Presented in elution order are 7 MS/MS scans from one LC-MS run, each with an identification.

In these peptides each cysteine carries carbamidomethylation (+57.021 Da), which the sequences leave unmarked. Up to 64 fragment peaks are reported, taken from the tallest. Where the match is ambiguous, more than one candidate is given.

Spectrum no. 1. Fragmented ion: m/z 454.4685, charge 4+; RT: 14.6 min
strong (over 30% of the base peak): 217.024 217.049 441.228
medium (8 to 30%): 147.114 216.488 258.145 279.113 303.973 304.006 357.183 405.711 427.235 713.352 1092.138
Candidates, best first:
1. RKPDSEPAENTDEAQK, high
Explained peaks: 147.114 [y1], 713.352 [b6], 357.183 [b6^2], 405.711 [b7^2], 441.228 [b8^2], 258.145 [y2-NH3]

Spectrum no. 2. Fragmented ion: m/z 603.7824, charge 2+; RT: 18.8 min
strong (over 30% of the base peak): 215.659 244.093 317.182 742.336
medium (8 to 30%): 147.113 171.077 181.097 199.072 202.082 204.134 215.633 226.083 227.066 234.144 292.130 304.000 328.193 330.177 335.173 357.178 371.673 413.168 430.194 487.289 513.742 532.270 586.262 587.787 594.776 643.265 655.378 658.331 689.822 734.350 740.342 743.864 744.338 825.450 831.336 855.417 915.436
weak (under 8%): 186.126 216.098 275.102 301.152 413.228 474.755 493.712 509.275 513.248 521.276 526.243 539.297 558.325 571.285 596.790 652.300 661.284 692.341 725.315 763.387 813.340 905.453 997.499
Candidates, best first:
1. YQEQHSVMGK, very high
Explained peaks: 147.113 [y1], 204.134 [y2], 335.173 [y3], 521.276 [y5], 658.331 [y6], 915.436 [y8], 292.130 [b2], 186.126 [y2-H2O], 513.248 [y9-H2O^2], 513.742 [y9-NH3^2], 275.102 [b2-NH3], 594.776 [prec-H2O^2]

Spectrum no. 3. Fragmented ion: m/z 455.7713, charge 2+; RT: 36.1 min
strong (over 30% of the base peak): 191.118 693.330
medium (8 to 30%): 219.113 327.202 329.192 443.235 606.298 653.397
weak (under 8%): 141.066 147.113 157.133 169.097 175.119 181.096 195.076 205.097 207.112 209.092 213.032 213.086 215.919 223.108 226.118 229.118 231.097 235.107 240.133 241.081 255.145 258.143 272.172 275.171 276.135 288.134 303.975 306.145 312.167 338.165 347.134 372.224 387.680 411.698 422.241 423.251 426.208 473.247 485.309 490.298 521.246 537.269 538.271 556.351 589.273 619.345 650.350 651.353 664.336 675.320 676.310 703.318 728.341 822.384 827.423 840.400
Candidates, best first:
1. GTVPALPQK, high
Explained peaks: 147.113 [y1], 275.171 [y2], 372.224 [y3], 485.309 [y4], 653.397 [y6], 327.202 [y6^2], 258.143 [b3], 141.066 [b2-H2O], 240.133 [b3-H2O]
Probable co-eluting peptide: AFSYNGPR (2+, m/z 456.22): 175.119 [y1], 219.113 [b2], 272.172 [y2], 306.145 [b3], 329.192 [y3], 443.235 [y4], 606.298 [y5], 693.330 [y6], 840.400 [y7]

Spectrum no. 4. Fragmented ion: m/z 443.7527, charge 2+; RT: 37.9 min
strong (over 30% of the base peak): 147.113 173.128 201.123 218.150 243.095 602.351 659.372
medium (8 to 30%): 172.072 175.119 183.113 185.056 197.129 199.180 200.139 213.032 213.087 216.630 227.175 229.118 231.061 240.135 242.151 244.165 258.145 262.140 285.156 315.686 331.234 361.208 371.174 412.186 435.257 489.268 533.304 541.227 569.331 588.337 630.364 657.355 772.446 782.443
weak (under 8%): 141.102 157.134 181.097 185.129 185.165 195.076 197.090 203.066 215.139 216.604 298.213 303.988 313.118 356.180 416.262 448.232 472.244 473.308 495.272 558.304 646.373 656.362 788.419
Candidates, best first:
1. NGILQVDK, very high
Explained peaks: 147.113 [y1], 262.140 [y2], 361.208 [y3], 489.268 [y4], 602.351 [y5], 172.072 [b2], 285.156 [b3], 472.244 [y4-NH3]

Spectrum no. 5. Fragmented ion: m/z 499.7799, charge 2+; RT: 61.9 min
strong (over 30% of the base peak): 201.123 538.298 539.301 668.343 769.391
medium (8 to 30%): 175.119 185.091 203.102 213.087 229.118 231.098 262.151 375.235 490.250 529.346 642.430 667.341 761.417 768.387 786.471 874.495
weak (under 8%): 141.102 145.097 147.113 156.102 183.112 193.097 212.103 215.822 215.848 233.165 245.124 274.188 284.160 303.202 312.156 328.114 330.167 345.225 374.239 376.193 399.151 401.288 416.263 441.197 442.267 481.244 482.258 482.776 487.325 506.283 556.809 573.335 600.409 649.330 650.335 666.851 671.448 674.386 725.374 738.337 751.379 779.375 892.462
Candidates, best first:
1. DPDALLAGVK, high
Explained peaks: 147.113 [y1], 303.202 [y3], 374.239 [y4], 487.325 [y5], 600.409 [y6], 671.448 [y7], 786.471 [y8], 442.267 [y9^2], 213.087 [b2], 328.114 [b3], 399.151 [b4], 185.091 [a2]
Probable co-eluting peptide: DLTEYLSR (2+, m/z 498.75): 175.119 [y1], 229.118 [b2], 262.151 [y2], 330.167 [b3], 375.235 [y3], 538.298 [y4], 667.341 [y5], 768.387 [y6]

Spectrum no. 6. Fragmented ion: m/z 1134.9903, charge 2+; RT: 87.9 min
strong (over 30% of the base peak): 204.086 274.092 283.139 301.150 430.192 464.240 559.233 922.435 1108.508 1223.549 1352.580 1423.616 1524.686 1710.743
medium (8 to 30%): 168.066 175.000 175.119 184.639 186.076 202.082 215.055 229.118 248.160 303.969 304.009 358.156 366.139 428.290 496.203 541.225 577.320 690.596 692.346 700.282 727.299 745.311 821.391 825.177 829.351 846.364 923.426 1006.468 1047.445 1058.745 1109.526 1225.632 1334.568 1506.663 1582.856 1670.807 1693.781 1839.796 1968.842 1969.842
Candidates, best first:
1. NSVEEWTAEDWTEDLSETK, very high
Explained peaks: 248.160 [y2], 464.240 [y4], 577.320 [y5], 692.346 [y6], 821.391 [y7], 922.435 [y8], 1108.508 [y9], 1223.549 [y10], 1352.580 [y11], 1423.616 [y12], 1524.686 [y13], 1710.743 [y14], 1839.796 [y15], 1968.842 [y16], 202.082 [b2], 301.150 [b3], 430.192 [b4], 559.233 [b5], 745.311 [b6], 846.364 [b7], 1334.568 [y11-H2O], 1506.663 [y13-H2O], 283.139 [b3-H2O], 541.225 [b5-H2O], 727.299 [b6-H2O], 229.118 [internal-VE], 1969.842 [y16 M+1]

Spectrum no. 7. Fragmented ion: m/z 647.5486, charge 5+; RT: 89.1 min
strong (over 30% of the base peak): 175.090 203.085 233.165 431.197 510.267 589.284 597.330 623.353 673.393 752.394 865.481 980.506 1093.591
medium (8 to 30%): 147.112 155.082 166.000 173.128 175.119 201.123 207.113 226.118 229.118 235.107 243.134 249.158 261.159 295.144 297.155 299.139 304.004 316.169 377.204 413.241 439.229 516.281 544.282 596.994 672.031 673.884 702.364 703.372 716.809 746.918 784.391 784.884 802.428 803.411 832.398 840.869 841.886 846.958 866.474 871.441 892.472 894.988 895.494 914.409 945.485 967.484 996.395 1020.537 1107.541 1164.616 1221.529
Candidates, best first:
1. FSPEEHPVLALPGAPAQFPVLEEHRPLQK, high
Explained peaks: 147.112 [y1], 746.918 [y12^2], 894.988 [y15^2], 596.994 [y15^3], 672.031 [y18^3], 235.107 [b2], 1107.541 [b10], 871.441 [b17^2], 510.267 [y8-NH3^2], 802.428 [y13-NH3^2], 207.113 [a2], 597.330 [y15^3 M+1], 895.494 [y15^2 M+1]
Probable co-eluting peptide: MALDIEIATYR (2+, m/z 648.34): 175.119 [y1], 203.085 [b2], 316.169 [b3], 431.197 [b4], 439.229 [y3], 544.282 [b5], 623.353 [y5], 752.394 [y6], 980.506 [y8], 1093.591 [y9], 1164.616 [y10]

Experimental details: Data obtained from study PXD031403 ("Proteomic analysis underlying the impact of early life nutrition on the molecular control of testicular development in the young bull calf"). The specimen is from Bos taurus. Recorded for this sample: material: testes parenchyma. The peptides come from proteins digested with trypsin. The peptide ions were fragmented by HCD; the mass spectrometer was Q Exactive.